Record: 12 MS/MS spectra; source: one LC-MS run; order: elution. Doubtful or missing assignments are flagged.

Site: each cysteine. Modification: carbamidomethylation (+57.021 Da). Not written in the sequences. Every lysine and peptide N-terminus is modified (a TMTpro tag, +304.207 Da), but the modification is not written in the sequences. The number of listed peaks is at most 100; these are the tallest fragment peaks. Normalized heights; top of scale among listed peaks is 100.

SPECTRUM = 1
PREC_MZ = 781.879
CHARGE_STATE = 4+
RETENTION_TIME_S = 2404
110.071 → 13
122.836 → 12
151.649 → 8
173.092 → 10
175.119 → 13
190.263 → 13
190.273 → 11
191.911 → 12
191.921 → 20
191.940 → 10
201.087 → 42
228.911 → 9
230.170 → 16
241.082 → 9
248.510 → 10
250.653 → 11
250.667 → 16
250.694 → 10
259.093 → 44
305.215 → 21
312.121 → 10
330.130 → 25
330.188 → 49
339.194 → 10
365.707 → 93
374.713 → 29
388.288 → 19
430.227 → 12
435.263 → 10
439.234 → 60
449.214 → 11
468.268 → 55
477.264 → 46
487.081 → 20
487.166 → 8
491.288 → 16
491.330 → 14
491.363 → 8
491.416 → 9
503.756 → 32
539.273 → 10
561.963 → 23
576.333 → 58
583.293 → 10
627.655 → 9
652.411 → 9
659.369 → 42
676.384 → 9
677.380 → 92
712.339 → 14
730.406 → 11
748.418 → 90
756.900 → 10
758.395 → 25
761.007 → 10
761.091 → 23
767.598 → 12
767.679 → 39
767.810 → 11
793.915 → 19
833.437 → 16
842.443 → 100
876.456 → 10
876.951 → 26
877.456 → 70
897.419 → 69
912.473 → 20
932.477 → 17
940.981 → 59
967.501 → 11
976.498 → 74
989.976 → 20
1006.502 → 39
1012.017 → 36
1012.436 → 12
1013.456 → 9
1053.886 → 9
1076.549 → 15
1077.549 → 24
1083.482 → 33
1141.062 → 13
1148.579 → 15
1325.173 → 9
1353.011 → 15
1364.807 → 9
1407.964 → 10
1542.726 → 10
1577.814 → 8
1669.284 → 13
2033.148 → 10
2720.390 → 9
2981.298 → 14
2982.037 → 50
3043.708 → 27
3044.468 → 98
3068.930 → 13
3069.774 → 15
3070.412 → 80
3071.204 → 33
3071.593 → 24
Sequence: GDVTAEEAAGAS(ph)PAKANGQENGHVR [probable]
Modified residues: phosphorylation on S12
Share of listed intensity explained: 25%
Fragment matches:
175.12 y1
468.27 y4
477.26 b2
576.33 b3
677.38 b4
748.42 b5
877.46 b6
1006.50 b7
1077.55 b8
1148.58 b9
659.37 b4-H2O
730.41 b5-H2O
312.12 AEE-H2O internal
330.13 AEE internal
110.07 imm. H
305.22 tag ion

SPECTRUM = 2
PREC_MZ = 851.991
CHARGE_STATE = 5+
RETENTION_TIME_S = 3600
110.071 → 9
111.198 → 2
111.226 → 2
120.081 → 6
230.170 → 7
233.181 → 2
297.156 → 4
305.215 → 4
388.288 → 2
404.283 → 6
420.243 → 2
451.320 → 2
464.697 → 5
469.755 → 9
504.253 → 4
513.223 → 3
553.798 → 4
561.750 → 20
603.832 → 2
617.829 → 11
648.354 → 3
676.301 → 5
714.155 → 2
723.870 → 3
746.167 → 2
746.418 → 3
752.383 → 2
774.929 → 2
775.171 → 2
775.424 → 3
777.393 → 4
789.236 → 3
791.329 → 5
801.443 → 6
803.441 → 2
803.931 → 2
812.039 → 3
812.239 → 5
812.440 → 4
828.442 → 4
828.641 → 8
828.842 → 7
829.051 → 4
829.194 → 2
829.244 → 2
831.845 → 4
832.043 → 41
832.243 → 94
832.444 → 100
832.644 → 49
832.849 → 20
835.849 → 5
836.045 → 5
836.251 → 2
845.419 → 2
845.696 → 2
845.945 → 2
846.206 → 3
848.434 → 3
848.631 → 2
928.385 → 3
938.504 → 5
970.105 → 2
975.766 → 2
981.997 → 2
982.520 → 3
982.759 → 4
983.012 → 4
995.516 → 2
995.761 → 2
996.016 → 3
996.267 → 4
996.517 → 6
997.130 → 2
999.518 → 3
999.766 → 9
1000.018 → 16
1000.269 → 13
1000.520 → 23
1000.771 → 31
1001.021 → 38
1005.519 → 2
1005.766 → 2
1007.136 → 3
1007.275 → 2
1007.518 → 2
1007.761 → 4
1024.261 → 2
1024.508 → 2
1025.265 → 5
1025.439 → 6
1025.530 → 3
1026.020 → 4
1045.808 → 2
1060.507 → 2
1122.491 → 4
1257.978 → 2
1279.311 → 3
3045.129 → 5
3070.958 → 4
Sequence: VPGGGEHPAQPNGWQYSS(ph)PSRPGSTAFPPHDGDSGGQR [unlikely]; VPGGGEHPAQPNGWQY(ph)SSPSRPGSTAFPPHDGDSGGQR [unlikely]; VPGGGEHPAQPNGWQYSSPSRPGS(ph)TAFPPHDGDSGGQR [unlikely]; VPGGGEHPAQPNGWQYSSPS(ph)RPGSTAFPPHDGDSGGQR [unlikely]
Fragment matches (top candidate):
504.25 y5
676.30 y7
791.33 y8
928.39 y9
464.70 y9 2+
1025.44 y10
513.22 y10 2+
1122.49 y11
561.75 y11 2+
404.28 b1
801.44 b6
938.50 b7
469.76 b7 2+
553.80 b9 2+
617.83 b10 2+
110.07 imm. H
120.08 imm. F
305.22 tag ion

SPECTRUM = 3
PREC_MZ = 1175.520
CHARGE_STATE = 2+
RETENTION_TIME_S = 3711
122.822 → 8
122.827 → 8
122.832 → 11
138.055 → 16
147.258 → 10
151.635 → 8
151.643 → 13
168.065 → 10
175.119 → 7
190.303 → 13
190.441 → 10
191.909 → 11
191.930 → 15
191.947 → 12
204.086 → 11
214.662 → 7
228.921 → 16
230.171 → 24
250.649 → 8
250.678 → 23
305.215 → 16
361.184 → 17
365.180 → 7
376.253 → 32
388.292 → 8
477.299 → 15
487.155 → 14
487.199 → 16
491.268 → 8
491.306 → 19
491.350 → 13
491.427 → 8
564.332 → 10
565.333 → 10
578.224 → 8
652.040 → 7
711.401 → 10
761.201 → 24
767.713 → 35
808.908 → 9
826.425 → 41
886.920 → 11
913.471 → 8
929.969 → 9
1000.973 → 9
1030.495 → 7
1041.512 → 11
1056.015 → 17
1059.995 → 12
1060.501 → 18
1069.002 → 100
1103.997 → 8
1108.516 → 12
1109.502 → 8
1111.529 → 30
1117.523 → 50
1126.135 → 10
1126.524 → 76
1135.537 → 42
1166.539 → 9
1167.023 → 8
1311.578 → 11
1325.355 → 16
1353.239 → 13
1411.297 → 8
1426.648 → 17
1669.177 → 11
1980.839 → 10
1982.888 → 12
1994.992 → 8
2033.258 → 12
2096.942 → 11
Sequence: ATSFDSQGSCSSPRPPST(ph)P [likely]; ATSFDSQGSCSSPRPPS(ph)TP [unlikely]
Fragment matches (top candidate):
578.22 y5
376.25 b1
477.30 b2
564.33 b3
711.40 b4
826.43 b5
913.47 b6
1041.51 b7
886.92 b14 2+
1426.65 y14-H3PO4
1069.00 b18-H3PO4 2+
1126.52 precursor-H3PO4 2+
1167.02 precursor-NH3 2+
305.22 tag ion

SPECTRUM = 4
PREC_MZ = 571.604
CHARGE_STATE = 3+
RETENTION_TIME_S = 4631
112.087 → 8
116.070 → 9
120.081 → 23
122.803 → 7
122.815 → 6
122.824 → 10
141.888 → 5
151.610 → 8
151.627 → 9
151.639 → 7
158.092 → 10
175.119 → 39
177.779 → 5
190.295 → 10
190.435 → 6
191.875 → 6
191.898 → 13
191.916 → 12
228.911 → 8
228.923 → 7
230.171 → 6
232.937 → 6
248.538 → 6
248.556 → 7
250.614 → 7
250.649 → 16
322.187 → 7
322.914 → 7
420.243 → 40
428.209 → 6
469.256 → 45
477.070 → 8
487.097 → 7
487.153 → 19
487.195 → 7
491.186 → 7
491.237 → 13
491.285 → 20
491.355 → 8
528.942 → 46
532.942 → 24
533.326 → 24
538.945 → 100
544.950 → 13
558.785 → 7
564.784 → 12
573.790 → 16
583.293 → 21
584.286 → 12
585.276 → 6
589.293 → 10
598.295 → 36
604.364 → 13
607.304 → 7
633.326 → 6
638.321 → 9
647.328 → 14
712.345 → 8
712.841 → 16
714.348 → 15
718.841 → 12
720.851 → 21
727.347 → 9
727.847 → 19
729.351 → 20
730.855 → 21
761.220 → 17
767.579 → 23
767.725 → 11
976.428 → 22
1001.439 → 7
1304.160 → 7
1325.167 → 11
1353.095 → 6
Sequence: DLASS(ph)RDDFFR [possible]; DLAS(ph)SRDDFFR [unlikely]
Fragment matches (top candidate):
175.12 y1
322.19 y2
469.26 y3
584.29 y4
428.21 y6 2+
420.24 b1
533.33 b2
604.36 b3
158.09 y1-NH3
598.30 y10-H3PO4 2+
573.79 b8-H3PO4 2+
647.33 b9-H3PO4 2+
720.85 b10-H3PO4 2+
538.95 precursor-H3PO4 3+
112.09 imm. R-NH3
120.08 imm. F

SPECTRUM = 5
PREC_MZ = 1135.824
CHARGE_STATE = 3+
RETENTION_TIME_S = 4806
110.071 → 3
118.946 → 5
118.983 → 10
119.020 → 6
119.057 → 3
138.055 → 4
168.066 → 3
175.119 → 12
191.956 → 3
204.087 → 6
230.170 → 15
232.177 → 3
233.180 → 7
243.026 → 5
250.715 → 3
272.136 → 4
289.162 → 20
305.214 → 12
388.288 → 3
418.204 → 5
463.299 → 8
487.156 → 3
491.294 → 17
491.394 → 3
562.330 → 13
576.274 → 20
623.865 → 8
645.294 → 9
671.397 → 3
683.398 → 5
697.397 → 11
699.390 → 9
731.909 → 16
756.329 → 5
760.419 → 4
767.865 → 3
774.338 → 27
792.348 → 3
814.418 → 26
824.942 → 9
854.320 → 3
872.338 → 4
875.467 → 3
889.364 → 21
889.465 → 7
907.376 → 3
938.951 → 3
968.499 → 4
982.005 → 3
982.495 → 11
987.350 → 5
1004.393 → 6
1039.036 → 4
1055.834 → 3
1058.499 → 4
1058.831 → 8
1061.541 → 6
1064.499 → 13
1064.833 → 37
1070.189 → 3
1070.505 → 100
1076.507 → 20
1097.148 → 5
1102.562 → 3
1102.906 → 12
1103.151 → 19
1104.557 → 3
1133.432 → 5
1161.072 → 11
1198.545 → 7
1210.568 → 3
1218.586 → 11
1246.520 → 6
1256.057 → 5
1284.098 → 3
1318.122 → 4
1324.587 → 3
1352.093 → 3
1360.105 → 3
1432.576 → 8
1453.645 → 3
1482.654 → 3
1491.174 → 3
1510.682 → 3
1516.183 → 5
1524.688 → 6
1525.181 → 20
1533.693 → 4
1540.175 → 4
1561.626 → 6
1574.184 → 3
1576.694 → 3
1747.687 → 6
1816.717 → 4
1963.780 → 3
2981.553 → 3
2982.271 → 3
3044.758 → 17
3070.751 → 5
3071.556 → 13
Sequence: WAHDKFS(ph)GEEGEIEDDES(ph)GTENR [confident]
Modified residues: phosphorylation on S7 and phosphorylation on S18
Share of listed intensity explained: 43%
Fragment matches:
175.12 y1
289.16 y2
418.20 y3
576.27 y5
987.35 y8
491.29 b1
562.33 b2
699.39 b3
814.42 b4
623.87 b5 2+
697.40 b6 2+
272.14 y2-NH3
645.29 y6-H3PO4
774.34 y7-H3PO4
889.36 y8-H3PO4
1004.39 y9-H3PO4
1133.43 y10-H3PO4
1246.52 y11-H3PO4
1432.58 y13-H3PO4
1561.63 y14-H3PO4
1747.69 y16-H3PO4
731.91 b7-H3PO4 2+
760.42 b8-H3PO4 2+
824.94 b9-H3PO4 2+
889.47 b10-H3PO4 2+
982.50 b12-H3PO4 2+
1039.04 b13-H3PO4 2+
1161.07 b15-H3PO4 2+
1218.59 b16-H3PO4 2+
463.30 a1
671.40 a3
1103.15 precursor-H3PO4 3+
110.07 imm. H
305.21 tag ion

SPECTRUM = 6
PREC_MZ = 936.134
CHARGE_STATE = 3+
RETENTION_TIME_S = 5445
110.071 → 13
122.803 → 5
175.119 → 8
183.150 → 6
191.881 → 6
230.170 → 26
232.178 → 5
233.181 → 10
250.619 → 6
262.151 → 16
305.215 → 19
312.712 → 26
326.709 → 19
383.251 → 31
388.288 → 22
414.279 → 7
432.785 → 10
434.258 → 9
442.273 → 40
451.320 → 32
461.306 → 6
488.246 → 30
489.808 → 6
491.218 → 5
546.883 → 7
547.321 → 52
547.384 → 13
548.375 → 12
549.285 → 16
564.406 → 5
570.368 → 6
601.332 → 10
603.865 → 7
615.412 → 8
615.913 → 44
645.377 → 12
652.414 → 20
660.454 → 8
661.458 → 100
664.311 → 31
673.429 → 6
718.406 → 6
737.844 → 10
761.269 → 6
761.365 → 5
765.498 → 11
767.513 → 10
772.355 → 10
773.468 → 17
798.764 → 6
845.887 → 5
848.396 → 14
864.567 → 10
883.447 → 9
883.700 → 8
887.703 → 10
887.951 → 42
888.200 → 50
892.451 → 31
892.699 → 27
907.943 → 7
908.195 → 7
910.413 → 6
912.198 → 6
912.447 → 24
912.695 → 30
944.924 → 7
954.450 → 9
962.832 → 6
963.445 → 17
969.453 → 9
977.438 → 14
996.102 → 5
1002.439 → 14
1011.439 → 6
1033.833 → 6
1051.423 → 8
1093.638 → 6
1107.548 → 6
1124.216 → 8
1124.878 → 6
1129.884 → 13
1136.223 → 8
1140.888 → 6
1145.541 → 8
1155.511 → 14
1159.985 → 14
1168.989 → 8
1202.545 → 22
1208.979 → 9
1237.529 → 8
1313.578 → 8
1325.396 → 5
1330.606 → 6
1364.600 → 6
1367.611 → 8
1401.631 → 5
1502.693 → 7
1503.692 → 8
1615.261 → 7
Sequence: HPILVNDITAQGS(ph)VESCLPESR [confident]
Modified residues: phosphorylation on S13
Share of listed intensity explained: 30%
Fragment matches:
175.12 y1
262.15 y2
488.25 y4
601.33 y5
761.37 y6
848.40 y7
977.44 y8
442.27 b1
652.41 b3
326.71 b3 2+
765.50 b4
383.25 b4 2+
864.57 b5
432.79 b5 2+
489.81 b6 2+
1093.64 b7
547.32 b7 2+
603.87 b8 2+
1145.54 y10-H3PO4
1202.55 y11-H3PO4
1330.61 y12-H3PO4
1401.63 y13-H3PO4
1502.69 y14-H3PO4
645.38 b9-H2O 2+
414.28 a1
110.07 imm. H
305.22 tag ion
1503.69 y14-H3PO4 iso1

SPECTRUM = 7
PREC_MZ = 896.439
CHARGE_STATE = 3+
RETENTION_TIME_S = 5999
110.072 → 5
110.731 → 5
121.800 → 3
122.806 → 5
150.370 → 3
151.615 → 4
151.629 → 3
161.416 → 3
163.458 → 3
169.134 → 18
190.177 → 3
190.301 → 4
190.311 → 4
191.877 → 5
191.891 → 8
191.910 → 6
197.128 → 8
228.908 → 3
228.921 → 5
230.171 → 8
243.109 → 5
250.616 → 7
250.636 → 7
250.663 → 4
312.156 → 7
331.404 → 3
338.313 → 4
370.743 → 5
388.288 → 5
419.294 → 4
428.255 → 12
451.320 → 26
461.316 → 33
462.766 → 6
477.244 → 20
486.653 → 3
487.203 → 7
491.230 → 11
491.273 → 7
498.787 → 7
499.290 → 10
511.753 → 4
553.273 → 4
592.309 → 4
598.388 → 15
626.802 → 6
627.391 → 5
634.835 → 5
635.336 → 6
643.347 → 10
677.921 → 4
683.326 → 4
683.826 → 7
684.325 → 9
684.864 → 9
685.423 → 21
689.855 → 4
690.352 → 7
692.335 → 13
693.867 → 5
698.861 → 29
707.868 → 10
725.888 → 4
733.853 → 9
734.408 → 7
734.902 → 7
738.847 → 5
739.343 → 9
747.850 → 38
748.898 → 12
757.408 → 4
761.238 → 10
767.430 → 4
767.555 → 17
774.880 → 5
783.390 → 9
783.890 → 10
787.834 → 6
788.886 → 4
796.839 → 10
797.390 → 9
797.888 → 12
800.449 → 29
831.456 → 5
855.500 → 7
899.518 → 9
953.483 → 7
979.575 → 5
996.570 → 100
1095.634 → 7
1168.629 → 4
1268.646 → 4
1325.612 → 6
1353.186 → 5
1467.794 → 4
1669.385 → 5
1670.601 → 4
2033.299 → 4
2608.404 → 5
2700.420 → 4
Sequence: RPS(ph)LDS(ph)TENQVPVDSFK [probable]
Modified residues: phosphorylation on S3 and phosphorylation on S6
Share of listed intensity explained: 50%
Fragment matches:
451.32 y1
598.39 y2
685.42 y3
800.45 y4
899.52 y5
996.57 y6
498.79 y6 2+
1095.63 y7
461.32 b1
953.48 b5
477.24 b5 2+
796.84 b10 2+
627.39 b3-H3PO4
370.74 b4-H3PO4 2+
855.50 b5-H3PO4
428.26 b5-H3PO4 2+
511.75 b6-H3PO4 2+
626.80 b8-H3PO4 2+
683.83 b9-H3PO4 2+
747.85 b10-H3PO4 2+
787.83 b10-H2O 2+
797.39 b11-H3PO4 2+
169.13 VP-CO internal
197.13 VP internal
243.11 NQ internal
312.16 PVD internal
684.33 b9-H3PO4 2+ iso1
797.89 b11-H3PO4 2+ iso1

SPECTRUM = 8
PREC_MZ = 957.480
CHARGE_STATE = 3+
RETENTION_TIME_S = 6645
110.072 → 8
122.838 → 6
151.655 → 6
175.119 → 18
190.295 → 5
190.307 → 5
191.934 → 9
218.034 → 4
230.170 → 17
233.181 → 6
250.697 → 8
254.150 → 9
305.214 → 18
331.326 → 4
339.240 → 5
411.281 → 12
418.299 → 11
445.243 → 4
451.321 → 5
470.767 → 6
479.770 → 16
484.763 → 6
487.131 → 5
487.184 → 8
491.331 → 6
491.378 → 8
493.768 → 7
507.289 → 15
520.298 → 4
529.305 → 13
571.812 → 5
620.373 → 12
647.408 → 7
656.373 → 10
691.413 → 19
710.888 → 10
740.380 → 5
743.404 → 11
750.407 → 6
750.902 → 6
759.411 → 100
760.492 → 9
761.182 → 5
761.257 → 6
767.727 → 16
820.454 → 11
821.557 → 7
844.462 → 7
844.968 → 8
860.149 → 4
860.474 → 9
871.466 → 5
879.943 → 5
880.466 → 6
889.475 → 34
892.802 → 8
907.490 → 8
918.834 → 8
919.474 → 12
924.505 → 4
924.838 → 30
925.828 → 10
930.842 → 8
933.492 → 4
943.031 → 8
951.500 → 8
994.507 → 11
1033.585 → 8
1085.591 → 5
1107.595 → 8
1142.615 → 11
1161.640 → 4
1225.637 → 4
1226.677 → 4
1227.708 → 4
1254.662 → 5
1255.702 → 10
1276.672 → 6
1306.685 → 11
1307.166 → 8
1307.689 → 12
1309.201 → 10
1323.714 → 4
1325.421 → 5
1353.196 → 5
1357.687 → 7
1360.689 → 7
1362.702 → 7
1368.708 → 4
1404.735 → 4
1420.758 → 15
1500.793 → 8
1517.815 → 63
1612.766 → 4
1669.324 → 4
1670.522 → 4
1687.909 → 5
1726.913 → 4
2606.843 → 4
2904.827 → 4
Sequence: LAGTLGSEQDQNFLNHSGIS(ph)LER [likely]; LAGTLGSEQDQNFLNHS(ph)GISLER [unlikely]
Fragment matches (top candidate):
175.12 y1
418.30 b1
647.41 b4
760.49 b5
1033.59 b8
1161.64 b9
1276.67 b10
1404.74 b11
656.37 y6-H3PO4
743.40 y7-H3PO4
880.47 y8-H3PO4
994.51 y9-H3PO4
1107.60 y10-H3PO4
1254.66 y11-H3PO4
1368.71 y12-H3PO4
110.07 imm. H
305.21 tag ion

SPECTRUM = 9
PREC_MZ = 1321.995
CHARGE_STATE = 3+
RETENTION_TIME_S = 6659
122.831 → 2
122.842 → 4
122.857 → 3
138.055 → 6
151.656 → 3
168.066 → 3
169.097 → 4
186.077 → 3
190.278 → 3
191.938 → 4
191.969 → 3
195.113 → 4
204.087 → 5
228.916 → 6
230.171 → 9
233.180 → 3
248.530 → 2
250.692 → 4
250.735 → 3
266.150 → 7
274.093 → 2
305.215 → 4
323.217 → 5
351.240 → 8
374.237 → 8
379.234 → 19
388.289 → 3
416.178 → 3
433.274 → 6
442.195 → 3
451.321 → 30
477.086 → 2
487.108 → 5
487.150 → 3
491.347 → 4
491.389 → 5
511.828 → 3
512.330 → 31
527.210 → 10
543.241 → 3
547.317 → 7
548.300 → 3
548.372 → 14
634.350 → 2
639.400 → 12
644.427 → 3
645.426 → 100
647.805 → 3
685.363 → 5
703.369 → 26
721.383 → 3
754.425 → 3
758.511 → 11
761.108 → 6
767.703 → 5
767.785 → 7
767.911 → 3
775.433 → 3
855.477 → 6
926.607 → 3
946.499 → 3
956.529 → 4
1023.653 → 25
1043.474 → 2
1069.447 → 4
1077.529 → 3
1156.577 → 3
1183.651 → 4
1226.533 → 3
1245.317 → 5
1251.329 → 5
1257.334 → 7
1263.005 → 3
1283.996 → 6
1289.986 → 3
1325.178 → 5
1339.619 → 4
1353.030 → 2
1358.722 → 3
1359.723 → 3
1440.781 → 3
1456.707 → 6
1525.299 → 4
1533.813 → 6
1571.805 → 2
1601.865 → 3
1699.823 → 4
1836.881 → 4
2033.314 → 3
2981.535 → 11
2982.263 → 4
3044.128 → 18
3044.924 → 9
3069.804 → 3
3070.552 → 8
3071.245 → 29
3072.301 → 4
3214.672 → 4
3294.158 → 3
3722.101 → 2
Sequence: S(ph)PSSTQANSIVLESSPSQETPEDGQPPALPPK [possible]; SPSS(ph)TQANSIVLESSPSQETPEDGQPPALPPK [unlikely]; SPSST(ph)QANSIVLESSPSQETPEDGQPPALPPK [unlikely]; SPS(ph)STQANSIVLESSPSQETPEDGQPPALPPK [unlikely]
Fragment matches (top candidate):
451.32 y1
548.37 y2
645.43 y3
323.22 y3 2+
758.51 y4
926.61 y6
1023.65 y7
512.33 y7 2+
775.43 y12 2+
1043.47 b7
1456.71 b11
1226.53 b9-H2O
1339.62 b10-H2O
1358.72 b11-H3PO4
266.15 PPA internal
379.23 PPAL internal
442.20 PSQE internal
527.21 PEDGQ internal
543.24 PSQET internal
305.22 tag ion
1359.72 b11-H3PO4 iso1

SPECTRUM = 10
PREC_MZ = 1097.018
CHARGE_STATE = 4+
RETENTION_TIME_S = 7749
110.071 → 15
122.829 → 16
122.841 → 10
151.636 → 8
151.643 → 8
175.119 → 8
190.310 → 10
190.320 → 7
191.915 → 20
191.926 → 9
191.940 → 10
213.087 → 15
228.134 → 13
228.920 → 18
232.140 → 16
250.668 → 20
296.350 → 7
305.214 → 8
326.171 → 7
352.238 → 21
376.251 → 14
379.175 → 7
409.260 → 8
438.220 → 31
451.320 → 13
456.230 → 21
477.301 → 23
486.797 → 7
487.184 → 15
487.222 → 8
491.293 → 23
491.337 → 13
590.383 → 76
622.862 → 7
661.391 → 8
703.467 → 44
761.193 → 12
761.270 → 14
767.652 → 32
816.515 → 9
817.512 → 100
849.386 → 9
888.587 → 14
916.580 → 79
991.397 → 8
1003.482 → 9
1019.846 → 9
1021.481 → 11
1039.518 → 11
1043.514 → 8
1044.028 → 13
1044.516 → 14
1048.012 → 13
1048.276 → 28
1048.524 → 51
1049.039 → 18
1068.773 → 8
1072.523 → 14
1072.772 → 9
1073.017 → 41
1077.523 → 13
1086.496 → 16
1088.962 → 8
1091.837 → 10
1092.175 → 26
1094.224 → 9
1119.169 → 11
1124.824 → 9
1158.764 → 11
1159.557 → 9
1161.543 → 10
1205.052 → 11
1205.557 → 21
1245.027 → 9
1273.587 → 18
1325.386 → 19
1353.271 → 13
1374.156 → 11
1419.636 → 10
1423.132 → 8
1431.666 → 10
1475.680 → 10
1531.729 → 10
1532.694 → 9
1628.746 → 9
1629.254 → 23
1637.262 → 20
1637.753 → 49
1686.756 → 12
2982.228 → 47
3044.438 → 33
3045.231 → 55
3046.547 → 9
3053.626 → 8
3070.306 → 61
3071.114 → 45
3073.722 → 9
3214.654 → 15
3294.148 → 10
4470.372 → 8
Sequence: ATLLNVPDLSDSIHSANASERDDISEIQS(ph)LAS(ph)DHSGR [unlikely]; ATLLNVPDLSDSIHSANASERDDISEIQSLAS(ph)DHS(ph)GR [unlikely]
Fragment matches (top candidate):
175.12 y1
232.14 y2
456.23 y4
376.25 b1
477.30 b2
590.38 b3
703.47 b4
817.51 b5
916.58 b6
438.22 y4-H2O
991.40 y9-H3PO4
888.59 a6
1072.52 precursor-H3PO4 4+
326.17 PDL internal
110.07 imm. H
305.21 tag ion
1072.77 precursor-H3PO4 4+ iso1
1073.02 precursor-H3PO4 4+ iso2

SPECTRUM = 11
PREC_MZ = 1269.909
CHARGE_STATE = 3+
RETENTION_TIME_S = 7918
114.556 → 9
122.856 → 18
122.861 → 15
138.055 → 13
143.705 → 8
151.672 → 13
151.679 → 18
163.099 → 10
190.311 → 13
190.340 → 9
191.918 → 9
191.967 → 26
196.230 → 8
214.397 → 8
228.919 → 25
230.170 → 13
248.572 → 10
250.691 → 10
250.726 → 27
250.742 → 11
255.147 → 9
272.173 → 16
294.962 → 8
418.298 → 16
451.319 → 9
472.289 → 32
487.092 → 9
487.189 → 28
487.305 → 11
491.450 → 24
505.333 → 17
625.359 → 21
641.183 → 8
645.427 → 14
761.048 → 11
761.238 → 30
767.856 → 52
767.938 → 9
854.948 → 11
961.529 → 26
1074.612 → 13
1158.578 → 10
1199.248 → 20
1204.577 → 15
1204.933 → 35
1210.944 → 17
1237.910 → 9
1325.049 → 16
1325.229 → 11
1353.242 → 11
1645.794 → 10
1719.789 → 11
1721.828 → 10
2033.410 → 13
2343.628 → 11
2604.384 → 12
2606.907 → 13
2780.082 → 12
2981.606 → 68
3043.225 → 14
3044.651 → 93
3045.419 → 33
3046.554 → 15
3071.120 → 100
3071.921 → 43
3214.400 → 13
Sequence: LSLNNDIFEADSDS(ph)DQQS(ph)DTKEDISPR [unlikely]; LSLNNDIFEADS(ph)DSDQQS(ph)DTKEDISPR [unlikely]; LSLNNDIFEADS(ph)DS(ph)DQQSDTKEDISPR [unlikely]
Fragment matches (top candidate):
272.17 y2
472.29 y4
625.36 y8 2+
418.30 b1
505.33 b2
961.53 b6
1074.61 b7
255.15 y2-NH3
1721.83 b13-NH3
1719.79 b25-H3PO4 2+

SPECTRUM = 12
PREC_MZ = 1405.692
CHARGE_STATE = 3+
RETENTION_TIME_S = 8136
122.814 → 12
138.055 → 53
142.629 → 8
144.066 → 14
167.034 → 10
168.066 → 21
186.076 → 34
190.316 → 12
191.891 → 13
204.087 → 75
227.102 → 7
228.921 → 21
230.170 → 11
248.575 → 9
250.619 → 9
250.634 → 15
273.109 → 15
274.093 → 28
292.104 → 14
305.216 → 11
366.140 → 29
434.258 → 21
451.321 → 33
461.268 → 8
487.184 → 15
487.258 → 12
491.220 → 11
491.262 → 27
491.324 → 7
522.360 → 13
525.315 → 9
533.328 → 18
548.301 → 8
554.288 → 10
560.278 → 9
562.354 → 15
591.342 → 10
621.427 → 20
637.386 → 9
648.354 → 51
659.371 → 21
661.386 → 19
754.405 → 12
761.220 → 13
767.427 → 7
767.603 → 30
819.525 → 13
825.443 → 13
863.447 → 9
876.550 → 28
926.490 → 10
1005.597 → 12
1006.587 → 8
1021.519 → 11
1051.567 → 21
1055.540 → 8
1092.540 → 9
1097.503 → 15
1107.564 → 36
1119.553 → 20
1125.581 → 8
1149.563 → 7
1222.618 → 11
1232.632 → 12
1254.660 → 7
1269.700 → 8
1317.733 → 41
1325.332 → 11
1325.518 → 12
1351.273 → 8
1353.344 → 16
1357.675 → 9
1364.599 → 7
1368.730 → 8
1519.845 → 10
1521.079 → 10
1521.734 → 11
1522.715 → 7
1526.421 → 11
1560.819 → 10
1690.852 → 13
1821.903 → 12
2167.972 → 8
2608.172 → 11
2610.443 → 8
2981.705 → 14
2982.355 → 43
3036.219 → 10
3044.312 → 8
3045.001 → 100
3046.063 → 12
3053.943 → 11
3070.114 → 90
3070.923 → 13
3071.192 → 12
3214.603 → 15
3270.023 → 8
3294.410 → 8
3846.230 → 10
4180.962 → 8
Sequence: EVDPSTGELQSLQMPESEGPSS(ph)LDPSQEGPTGLK [unlikely]; EVDPSTGELQSLQMPESEGPS(ph)SLDPSQEGPTGLK [unlikely]; EVDPSTGELQSLQMPES(ph)EGPSSLDPSQEGPTGLK [unlikely]
Fragment matches (top candidate):
451.32 y1
621.43 y3
819.53 y5
876.55 y6
1005.60 y7
1317.73 y10
659.37 y10 2+
434.26 b1
533.33 b2
648.35 b3
1119.55 b8
1232.63 b9
1560.82 b12
305.22 tag ion

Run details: The sample under study is from Mus musculus. Recorded for this sample: material: whole brain; time: postnatal day 21; extract: phosphopeptide immunoaffinity enrichment. Cleaved with trypsin. Fragmentation was carried out by HCD, with Orbitrap Fusion as the instrument.